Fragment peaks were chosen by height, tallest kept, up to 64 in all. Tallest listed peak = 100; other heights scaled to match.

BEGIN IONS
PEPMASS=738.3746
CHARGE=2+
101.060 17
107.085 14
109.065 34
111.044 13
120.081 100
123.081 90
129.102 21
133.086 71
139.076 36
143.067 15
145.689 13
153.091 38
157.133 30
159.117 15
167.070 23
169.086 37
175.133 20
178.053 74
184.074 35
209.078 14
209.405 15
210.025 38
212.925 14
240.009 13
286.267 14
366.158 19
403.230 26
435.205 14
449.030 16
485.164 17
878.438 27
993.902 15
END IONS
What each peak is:
403.230 y3
Peptide call: KLM[Oxidation]PTIEEDLDR [weak]
Neutral mass: 1474.735 Da

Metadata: Sample origin: Arabidopsis thaliana. Sample details: material: aerial tissues of seedlings; time: 2 weeks old; extract: anti-GFP co-immunoprecipitation after formaldehyde crosslinking. Protein cleavage by trypsin. The peptides were measured on Q Exactive. The software merged each recognised isotope cluster into one peak at charge 1.